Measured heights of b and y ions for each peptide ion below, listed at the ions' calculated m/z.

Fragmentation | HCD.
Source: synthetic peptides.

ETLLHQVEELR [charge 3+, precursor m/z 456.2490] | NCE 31
- 175.119 | 923 y1
- 209.126 | 105 y3^2
- 231.098 | 105 b2
- 288.203 | 846 y2
- 387.211 | 11 y6^2
- 411.229 | 38 b7^2
- 417.246 | 601 y3
- 457.266 | 956 b4
- 512.283 | 1000 y8^2
- 546.288 | 928 y4
- 568.825 | 323 y9^2
- 619.349 | 118 y10^2
- 645.357 | 532 y5
- 773.415 | 770 y6
- 910.474 | 86 y7
- 950.494 | 69 b8
- 1023.558 | 5 y8

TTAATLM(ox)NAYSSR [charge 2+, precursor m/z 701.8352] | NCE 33
- 175.119 | 1000 y1
- 203.103 | 254 b2
- 262.151 | 148 y2
- 274.140 | 356 b3
- 349.183 | 292 y3
- 512.246 | 374 y4
- 697.326 | 474 y6
- 844.362 | 473 y7
- 1058.494 | 133 y9

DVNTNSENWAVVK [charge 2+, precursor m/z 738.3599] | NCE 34
- 147.113 | 1000 y1
- 215.103 | 978 b2
- 246.181 | 955 y2
- 329.146 | 529 b3
- 345.250 | 501 y3
- 416.287 | 550 y4
- 430.193 | 165 b4
- 602.366 | 366 y5
- 716.409 | 380 y6
- 845.452 | 431 y7
- 932.484 | 949 y8
- 1046.526 | 996 y9
- 1147.574 | 479 y10
- 1261.617 | 505 y11

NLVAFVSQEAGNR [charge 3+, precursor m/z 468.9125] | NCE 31
- 175.119 | 1000 y1
- 228.134 | 287 b2
- 289.162 | 50 y2
- 327.203 | 229 b3
- 346.183 | 298 y3
- 398.240 | 214 b4
- 417.220 | 654 y4
- 504.249 | 21 y9^2
- 545.308 | 152 b5
- 546.263 | 536 y5
- 589.302 | 16 y11^2
- 644.377 | 56 b6
- 674.322 | 95 y6
- 761.354 | 226 y7
- 859.467 | 12 b8
- 860.422 | 80 y8
- 1007.490 | 26 y9
- 1078.528 | 5 y10

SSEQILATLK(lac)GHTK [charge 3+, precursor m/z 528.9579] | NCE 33
- 147.113 | 74 y1
- 175.071 | 326 b2
- 248.160 | 184 y2
- 304.114 | 67 b3
- 321.682 | 83 y5^2
- 378.224 | 104 y6^2
- 385.219 | 125 y3
- 428.748 | 180 y7^2
- 432.173 | 213 b4
- 442.241 | 540 y4
- 464.267 | 167 y8^2
- 520.809 | 164 y9^2
- 545.257 | 140 b5
- 577.351 | 99 y10^2
- 641.380 | 35 y11^2
- 642.357 | 734 y5
- 658.341 | 49 b6
- 705.901 | 30 y12^2
- 729.378 | 32 b7
- 749.417 | 28 y13^2
- 755.441 | 488 y6
- 856.489 | 829 y7
- 927.526 | 1000 y8
- 1040.610 | 565 y9
- 1153.694 | 150 y10
- 1281.753 | 11 y11

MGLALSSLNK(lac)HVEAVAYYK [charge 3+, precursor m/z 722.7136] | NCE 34
- 147.113 | 905 y1
- 189.069 | 925 b2
- 302.153 | 1000 b3
- 310.176 | 946 y2
- 373.190 | 398 b4
- 473.239 | 278 y3
- 544.277 | 599 y4
- 640.338 | 138 y10^2
- 643.345 | 146 y5
- 662.358 | 137 b12^2
- 697.359 | 259 y11^2
- 714.382 | 297 y6
- 753.901 | 266 y12^2
- 797.417 | 182 y13^2
- 840.933 | 583 y14^2
- 843.425 | 564 y7
- 897.475 | 389 y15^2
- 942.493 | 396 y8
- 1018.047 | 130 y18^2
- 1079.552 | 655 y9
- 1279.668 | 181 y10
- 1393.711 | 237 y11
- 1680.859 | 108 y14

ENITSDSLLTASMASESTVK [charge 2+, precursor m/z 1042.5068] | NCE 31
- 147.113 | 148 y1
- 244.093 | 979 b2
- 246.181 | 68 y2
- 347.229 | 96 y3
- 357.177 | 414 b3
- 434.261 | 185 y4
- 458.225 | 232 b4
- 556.269 | 6 y11^2
- 563.304 | 129 y5
- 650.336 | 301 y6
- 660.284 | 86 b6
- 669.353 | 21 y13^2
- 721.373 | 236 y7
- 747.316 | 111 b7
- 770.382 | 31 y15^2
- 852.413 | 207 y8
- 860.400 | 202 b8
- 864.422 | 24 y17^2
- 939.445 | 511 y9
- 973.484 | 90 b9
- 1010.482 | 666 y10
- 1074.531 | 41 b10
- 1111.530 | 1000 y11
- 1224.614 | 786 y12
- 1232.600 | 24 b12
- 1337.698 | 185 y13
- 1363.641 | 2 b13
- 1424.730 | 193 y14
- 1434.678 | 3 b14
- 1539.757 | 114 y15
- 1626.789 | 230 y16
- 1727.837 | 173 y17
- 1838.832 | 7 b18
- 1840.921 | 7 y18